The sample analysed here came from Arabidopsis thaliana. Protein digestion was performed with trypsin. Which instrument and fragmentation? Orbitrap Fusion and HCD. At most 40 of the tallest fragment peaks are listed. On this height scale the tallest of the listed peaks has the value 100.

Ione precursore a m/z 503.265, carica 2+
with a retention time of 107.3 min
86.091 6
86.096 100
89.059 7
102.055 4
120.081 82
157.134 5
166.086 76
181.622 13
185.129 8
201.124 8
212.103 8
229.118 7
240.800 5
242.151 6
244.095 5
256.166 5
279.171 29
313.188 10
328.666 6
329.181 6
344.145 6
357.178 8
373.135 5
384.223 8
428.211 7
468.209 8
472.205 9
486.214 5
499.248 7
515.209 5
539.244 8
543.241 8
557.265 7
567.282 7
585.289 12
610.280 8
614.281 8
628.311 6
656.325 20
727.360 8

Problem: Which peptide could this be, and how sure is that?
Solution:
#1 VEDAGIAALF [firm]

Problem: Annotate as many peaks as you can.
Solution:
  86.096 Imm-L/I
  120.081 Imm-F
  166.086 y1
  279.171 y2
  656.325 b7
  585.289 b6
  313.188 internal AGIA
  472.205 b5
  727.360 b8
  201.124 a2
  185.129 internal IA
  357.178 internal DAGI
  567.282 b6-H2O
  229.118 b2
  344.145 b3
  242.151 internal AGI
  157.134 internal IA-CO
  373.135 internal EDAG
  256.166 internal IAA
  244.095 internal DAG
  102.055 Imm-E